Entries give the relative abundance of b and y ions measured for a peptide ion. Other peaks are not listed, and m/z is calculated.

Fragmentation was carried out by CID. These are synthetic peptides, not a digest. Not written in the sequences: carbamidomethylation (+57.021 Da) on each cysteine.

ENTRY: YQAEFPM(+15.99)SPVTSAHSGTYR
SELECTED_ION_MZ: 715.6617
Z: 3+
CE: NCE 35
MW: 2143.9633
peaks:
292.129;13 = b2, 360.675;2 = y6²⁺, 363.166;7 = b3, 439.230;2 = y3, 439.709;2 = y8²⁺, 490.233;1 = y9²⁺,
492.209;6 = b4, 496.251;2 = y4, 583.283;5 = y5, 588.294;4 = y11²⁺, 631.810;4 = y12²⁺, 639.277;10 = b5,
705.328;4 = y13²⁺, 720.342;1 = y6, 753.854;48 = y14²⁺, 791.379;2 = y7, 825.367;2 = b15²⁺, 827.388;65 = y15²⁺,
853.878;3 = b16²⁺, 878.411;3 = y8, 883.365;7 = b7, 891.909;29 = y16²⁺, 904.401;1 = b17²⁺, 927.428;100 = y17²⁺,
970.398;1 = b8, 979.459;3 = y9, 1175.580;2 = y11, 1262.612;2 = y12

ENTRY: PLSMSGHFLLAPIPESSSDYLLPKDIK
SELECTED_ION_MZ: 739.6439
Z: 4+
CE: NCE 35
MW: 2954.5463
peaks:
260.197;6 = y2, 355.668;3 = b7²⁺, 429.217;9 = b4, 485.744;13 = b9²⁺, 495.305;1 = y8²⁺, 498.928;1 = y13³⁺,
503.319;1 = y4, 531.279;10 = y14³⁺, 542.286;19 = b10²⁺, 552.819;2 = y9²⁺, 568.973;7 = y15³⁺, 577.805;23 = b11²⁺,
600.372;9 = y5, 601.324;13 = y16³⁺, 625.003;5 = y17³⁺, 626.331;17 = b12²⁺, 682.873;15 = b13²⁺, 710.329;5 = b7,
713.456;4 = y6, 731.400;1 = b14²⁺, 795.921;1 = b15²⁺, 796.414;91 = y14²⁺, 814.109;1 = y22³⁺, 826.540;2 = y7,
839.437;1 = b16²⁺, 843.120;3 = y23³⁺, 852.956;4 = y15²⁺, 857.397;3 = b8, 886.800;1 = y24³⁺, 899.460;5 = b25³⁺,
901.483;100 = y16²⁺, 915.810;35 = y25³⁺, 926.469;1 = b18²⁺, 937.001;26 = y17²⁺, 953.505;7 = y26³⁺, 970.482;5 = b9,
983.983;1 = b19²⁺, 989.603;3 = y8, 993.543;19 = y18²⁺, 1050.085;6 = y19²⁺, 1065.514;1 = b20²⁺, 1083.566;6 = b10,
1122.056;2 = b21²⁺, 1123.620;2 = y20²⁺, 1154.603;18 = b11, 1178.598;3 = b22²⁺, 1364.740;4 = b13, 1365.726;4 = y12

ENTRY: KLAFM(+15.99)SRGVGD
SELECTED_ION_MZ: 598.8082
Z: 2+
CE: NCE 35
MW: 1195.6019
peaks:
242.186;8 = b2, 295.648;8 = y6²⁺, 313.223;8 = b3, 425.734;12 = b7²⁺, 442.700;8 = y8²⁺, 454.245;8 = b8²⁺,
460.292;8 = b4, 503.257;4 = y5, 503.779;32 = b9²⁺, 532.289;12 = b10²⁺, 534.761;12 = y10²⁺, 590.289;76 = y6,
694.359;4 = b6, 737.325;24 = y7, 850.460;8 = b7, 884.393;36 = y8, 955.430;100 = y9, 1068.514;56 = y10

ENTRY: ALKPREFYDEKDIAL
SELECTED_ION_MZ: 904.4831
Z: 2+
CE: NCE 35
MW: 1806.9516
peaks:
557.277;2 = y9²⁺, 559.345;3 = y5, 560.793;1 = b9²⁺, 566.377;2 = b5, 625.314;3 = b10²⁺, 688.388;10 = y6,
689.362;15 = b11²⁺, 695.420;3 = b6, 746.875;61 = b12²⁺, 748.375;4 = y12²⁺, 803.415;99 = y7, 812.422;6 = y13²⁺,
838.936;100 = b14²⁺, 842.488;6 = b7, 868.965;1 = y14²⁺, 1005.552;8 = b8, 1120.579;36 = b9, 1249.621;13 = b10,
1377.716;5 = b11, 1492.743;4 = b12, 1495.743;8 = y12

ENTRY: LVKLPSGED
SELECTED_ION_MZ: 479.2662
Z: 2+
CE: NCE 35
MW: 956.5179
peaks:
213.160;24 = b2, 341.255;6 = b3, 407.141;2 = y4, 412.747;13 = b8²⁺, 454.339;10 = b4, 504.194;14 = y5,
551.392;2 = b5, 617.278;20 = y6, 638.424;2 = b6, 695.445;2 = b7, 745.373;100 = y7, 824.488;5 = b8,
844.441;5 = y8

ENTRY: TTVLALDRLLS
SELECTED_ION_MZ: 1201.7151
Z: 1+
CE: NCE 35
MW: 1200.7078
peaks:
415.255;1 = b4, 486.292;2 = b5, 488.319;56 = y4, 599.376;2 = b6, 603.346;4 = y5, 714.403;3 = b7,
716.430;3 = y6, 787.467;7 = y7, 870.504;42 = b8, 900.551;4 = y8, 983.588;20 = b9, 999.620;4 = y9,
1096.672;100 = b10, 1100.667;3 = y10

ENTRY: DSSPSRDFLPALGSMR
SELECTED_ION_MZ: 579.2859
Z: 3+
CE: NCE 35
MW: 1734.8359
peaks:
282.152;2 = y5²⁺, 306.159;3 = y2, 366.197;100 = y7²⁺, 393.191;7 = y3, 422.739;4 = y8²⁺, 446.693;3 = b8²⁺,
450.213;56 = y4, 496.273;1 = y9²⁺, 503.235;44 = b9²⁺, 551.762;15 = b10²⁺, 563.297;18 = y5, 587.280;11 = b11²⁺,
630.284;7 = b6, 634.334;13 = y6, 643.822;97 = b12²⁺, 672.333;11 = b13²⁺, 675.353;1 = y12²⁺, 715.849;4 = b14²⁺,
723.880;7 = y13²⁺, 731.387;53 = y7, 745.311;3 = b7, 767.396;11 = y14²⁺, 781.369;2 = b15²⁺, 844.471;2 = y8,
892.380;4 = b8, 1005.464;37 = b9